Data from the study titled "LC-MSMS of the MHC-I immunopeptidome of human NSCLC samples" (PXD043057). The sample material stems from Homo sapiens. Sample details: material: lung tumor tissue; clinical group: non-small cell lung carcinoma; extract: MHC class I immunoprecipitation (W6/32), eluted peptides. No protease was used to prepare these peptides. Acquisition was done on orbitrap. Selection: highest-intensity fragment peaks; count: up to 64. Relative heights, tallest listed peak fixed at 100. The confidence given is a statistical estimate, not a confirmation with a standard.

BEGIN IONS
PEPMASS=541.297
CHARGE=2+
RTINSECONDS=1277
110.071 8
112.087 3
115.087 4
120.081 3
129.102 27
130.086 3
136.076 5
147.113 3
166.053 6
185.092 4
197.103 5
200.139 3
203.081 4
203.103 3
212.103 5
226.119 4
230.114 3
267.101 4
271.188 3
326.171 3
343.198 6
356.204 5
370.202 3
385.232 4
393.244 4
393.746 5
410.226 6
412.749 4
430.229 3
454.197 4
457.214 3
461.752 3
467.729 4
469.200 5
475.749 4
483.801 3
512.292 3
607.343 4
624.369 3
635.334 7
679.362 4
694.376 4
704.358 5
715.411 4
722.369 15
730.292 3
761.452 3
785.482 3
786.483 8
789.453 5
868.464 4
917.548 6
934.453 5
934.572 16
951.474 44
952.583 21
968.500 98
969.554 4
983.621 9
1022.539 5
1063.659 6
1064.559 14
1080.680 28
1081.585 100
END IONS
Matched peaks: 110.071: imm. H, 112.087: imm. R-NH3, 197.103: b2-NH3, 457.214: b4, 475.749: b8²⁺, 512.292: y4, 868.464: y7, 1081.585: precursor
Interpretation: GRNELHSRL, 90%
Modifications: none
Formula: C44H76N18O14
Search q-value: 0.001
Organism: Homo sapiens
Measured neutral mass: 1080.579 Da
Order not fixed by the main ion series: G1-R2, N3-E4, H6-R8